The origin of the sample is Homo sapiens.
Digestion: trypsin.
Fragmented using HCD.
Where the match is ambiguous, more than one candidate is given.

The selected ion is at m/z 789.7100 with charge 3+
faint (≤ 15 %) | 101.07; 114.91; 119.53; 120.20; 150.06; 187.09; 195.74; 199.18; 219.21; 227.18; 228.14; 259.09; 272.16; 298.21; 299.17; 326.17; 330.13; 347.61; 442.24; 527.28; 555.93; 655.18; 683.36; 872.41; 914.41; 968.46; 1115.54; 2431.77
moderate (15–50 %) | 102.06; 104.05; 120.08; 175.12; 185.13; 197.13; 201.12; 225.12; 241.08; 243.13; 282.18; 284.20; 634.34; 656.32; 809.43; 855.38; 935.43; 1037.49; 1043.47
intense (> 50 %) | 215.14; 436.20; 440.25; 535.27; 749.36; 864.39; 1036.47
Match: ELTNDGELILTMTADDVVC(+57.02)TR with an M+1 precursor, probability 65%; or ELTN(+0.98)DGELILTMTADDVVC(+57.02)TR, probability 25%
Either deamidation, or the instrument picked a heavier isotope.
Species: Homo sapiens
Measured neutral mass: 2366.108 Da (M+1 peak)
Ions assigned under the best match:
y_1 +R 175.12
y_3 +C(+57.02)T 436.20
y_4 +V 535.27
y_5 +V 634.34
y_6 +D 749.36
y_7 +D 864.39
y_8 +A 935.43
y_9 +T 1036.47
b_2 +EL 243.13
b_2-H2O 225.12
b_3-H2O 326.17
b_8-NH3 855.38
b_9-NH3 968.46
a_1 102.06
a_2 215.14
internal-LI-CO 199.18
internal-LI 227.18
internal-DDV 330.13
M immonium 104.05